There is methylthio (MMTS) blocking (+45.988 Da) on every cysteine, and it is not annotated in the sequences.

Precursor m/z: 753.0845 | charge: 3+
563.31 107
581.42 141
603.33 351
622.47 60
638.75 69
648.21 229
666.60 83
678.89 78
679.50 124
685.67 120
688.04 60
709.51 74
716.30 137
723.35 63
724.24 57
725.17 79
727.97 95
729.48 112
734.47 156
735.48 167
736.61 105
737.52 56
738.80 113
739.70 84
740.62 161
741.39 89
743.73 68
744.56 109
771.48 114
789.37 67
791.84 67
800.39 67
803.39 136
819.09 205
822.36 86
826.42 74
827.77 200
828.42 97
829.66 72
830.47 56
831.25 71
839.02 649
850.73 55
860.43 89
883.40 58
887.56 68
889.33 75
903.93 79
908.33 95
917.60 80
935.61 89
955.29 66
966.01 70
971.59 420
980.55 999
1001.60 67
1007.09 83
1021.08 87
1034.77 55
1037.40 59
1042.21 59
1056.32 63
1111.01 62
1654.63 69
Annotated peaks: y5 603.33, y6 +L 716.30, y7 +S 803.39, y8 +N 917.60, y14^2 839.02, y17^2 +PSV 980.55, b6 581.42, b13^2 727.97, b14^2 +S 771.48, b15 +L 1654.63, b15^2 827.77, b19^2 1042.21, y17-H2O^2 971.59, b6-H2O 563.31, b8-H2O 789.37, b15-H2O^2 819.09
Sequence: AIIPSVPEYLEQNSLPLFAR
Posterior probability: 90%
Formula: C105H165N25O30; Cleavage: one end was not made by the enzyme

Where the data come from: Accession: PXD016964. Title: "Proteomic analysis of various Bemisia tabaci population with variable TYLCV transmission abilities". Organism(s): Bemisia tabaci. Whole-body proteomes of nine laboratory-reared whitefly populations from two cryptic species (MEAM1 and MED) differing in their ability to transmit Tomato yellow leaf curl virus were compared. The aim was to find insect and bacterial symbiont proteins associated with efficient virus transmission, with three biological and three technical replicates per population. Experimental condition: material: whole adult insects; medium: cotton seedlings. Proteins were digested with trypsin. Mass spectrometer: LTQ Orbitrap Velos. Fragments were measured at unit resolution, so match them within 0.5 m/z.